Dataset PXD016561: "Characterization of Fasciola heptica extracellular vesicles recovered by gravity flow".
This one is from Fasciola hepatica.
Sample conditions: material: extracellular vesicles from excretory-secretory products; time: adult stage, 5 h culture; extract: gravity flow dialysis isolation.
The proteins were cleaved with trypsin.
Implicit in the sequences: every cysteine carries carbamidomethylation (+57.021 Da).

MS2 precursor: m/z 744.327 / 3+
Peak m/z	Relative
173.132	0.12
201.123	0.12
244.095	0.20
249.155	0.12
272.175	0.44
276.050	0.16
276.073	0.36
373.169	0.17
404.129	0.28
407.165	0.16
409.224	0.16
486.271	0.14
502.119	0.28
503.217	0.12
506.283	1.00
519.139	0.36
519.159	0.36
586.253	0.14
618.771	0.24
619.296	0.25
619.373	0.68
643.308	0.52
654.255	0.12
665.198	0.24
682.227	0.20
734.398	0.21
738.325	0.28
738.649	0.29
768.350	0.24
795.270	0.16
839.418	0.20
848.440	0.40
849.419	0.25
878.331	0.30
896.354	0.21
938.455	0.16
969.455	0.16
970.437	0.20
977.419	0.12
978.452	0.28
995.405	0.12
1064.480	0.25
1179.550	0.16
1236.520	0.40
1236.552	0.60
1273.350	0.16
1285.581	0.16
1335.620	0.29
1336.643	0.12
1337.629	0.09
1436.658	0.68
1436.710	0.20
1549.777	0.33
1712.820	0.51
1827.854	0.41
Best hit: CDQDYITVGDSENDLPHPR, probability 0.99
Mods: only the fixed ones
Chemical formula: C92H139N27O36S
Share of listed intensity explained: 64%
Precursor neutral mass: 2229.959 Da
Stretches of unproven order: C1-D2, D10-E12, P18-R19
Explained peaks:
- y2, 272.175
- y3, 409.224
- y4, 506.283
- y5, 619.373
- y6, 734.398
- y7, 848.440
- y10, 1179.550
- y11, 1236.552
- y11^2+, 618.771
- y12, 1335.620
- y13, 1436.658
- y14, 1549.777
- y15, 1712.820
- y16, 1827.854
- y17^2+, 978.452
- b3, 404.129
- b4, 519.159
- b5, 682.227
- b7, 896.354
- b8, 995.405
- y17-H2O^2+, 969.455
- b4-NH3, 502.119
- b5-NH3, 665.198
- b7-H2O, 878.331
- b8-H2O, 977.419
- prec-H2O^3+, 738.325
- prec-NH3^3+, 738.649
- int TV, 201.123
- int DQ, 244.095